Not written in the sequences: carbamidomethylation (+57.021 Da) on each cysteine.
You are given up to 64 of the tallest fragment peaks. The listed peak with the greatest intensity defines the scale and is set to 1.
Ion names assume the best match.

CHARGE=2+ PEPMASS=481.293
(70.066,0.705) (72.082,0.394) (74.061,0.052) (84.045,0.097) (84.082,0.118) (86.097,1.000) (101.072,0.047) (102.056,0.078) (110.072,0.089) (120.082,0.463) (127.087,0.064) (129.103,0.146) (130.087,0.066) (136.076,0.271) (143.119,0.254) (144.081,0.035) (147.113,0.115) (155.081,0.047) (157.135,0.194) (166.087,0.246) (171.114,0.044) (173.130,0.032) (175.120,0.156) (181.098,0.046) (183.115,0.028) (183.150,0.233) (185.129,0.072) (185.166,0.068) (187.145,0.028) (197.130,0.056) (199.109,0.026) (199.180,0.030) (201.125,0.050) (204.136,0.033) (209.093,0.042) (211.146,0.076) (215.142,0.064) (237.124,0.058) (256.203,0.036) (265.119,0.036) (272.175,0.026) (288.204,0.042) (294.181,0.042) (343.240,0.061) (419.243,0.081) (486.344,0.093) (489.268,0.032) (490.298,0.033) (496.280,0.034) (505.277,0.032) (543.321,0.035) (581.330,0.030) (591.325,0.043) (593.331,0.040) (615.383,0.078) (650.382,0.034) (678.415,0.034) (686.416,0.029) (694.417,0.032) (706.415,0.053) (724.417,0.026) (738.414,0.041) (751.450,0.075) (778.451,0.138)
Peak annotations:
y(1) +R 175.12
y(2) +L 288.20
y(3) +M 419.24
b(5) 543.32
internal AV-CO 143.12
internal AV 171.11
internal VP 197.13
imm P 70.07
imm V 72.08
imm K-NH3 84.08
imm L/I 86.10
imm F 120.08
Sequences that fit:
* KFAVPMLR (0.35)

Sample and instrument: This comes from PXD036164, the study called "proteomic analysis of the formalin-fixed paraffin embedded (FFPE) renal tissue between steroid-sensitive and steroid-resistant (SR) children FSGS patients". The sample derives from Homo sapiens. Sample details: material: kidney biopsy, formalin-fixed paraffin-embedded; clinical group: focal segmental glomerulosclerosis (children). Digestion enzyme: trypsin. Acquisition details: instrument Q Exactive HF, fragmentation HCD.